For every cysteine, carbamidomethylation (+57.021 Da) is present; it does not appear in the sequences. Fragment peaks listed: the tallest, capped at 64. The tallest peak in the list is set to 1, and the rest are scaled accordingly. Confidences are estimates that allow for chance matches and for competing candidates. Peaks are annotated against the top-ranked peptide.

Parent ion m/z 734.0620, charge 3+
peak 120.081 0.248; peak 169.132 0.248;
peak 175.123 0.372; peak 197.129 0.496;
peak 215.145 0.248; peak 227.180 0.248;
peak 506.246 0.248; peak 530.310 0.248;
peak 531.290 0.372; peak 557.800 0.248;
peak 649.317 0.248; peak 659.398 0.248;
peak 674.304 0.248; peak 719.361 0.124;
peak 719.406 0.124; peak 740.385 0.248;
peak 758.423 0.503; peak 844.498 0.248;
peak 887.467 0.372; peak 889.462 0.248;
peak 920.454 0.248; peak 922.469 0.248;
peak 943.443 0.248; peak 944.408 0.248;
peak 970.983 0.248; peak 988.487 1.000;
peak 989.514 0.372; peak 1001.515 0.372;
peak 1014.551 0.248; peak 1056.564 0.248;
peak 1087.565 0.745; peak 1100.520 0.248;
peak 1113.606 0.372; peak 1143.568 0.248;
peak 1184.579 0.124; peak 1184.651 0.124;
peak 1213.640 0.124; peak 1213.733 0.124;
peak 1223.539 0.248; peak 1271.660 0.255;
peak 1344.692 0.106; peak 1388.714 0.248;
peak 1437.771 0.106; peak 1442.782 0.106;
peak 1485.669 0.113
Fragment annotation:
y1: 175.123
y4: 530.310
b8-H2O: 740.385
y6: 758.423
y7: 887.467
y8: 988.487
y9: 1087.565
b11: 1113.606
b14: 1442.782
Suggested sequence: SGKLTVDGIELVTEDLQVQR
ID confidence: 90%
Competing matches: none in contention
Modifications: none
Mass error: -4.8 ppm
Cleavages seen: 6 of 19
Neutral mass: 2199.164 Da
Residues the ladder does not order: S1-L11, D15-L16, Q17-Q19

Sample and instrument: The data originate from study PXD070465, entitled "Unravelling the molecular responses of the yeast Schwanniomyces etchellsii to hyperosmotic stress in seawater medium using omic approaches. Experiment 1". Sample details: organism: Schwanniomyces etchellsii; strain: CECT 11406; material: yeast cells. The enzyme used for digestion was trypsin. Mass spectrometer used: TripleTOF 6600+.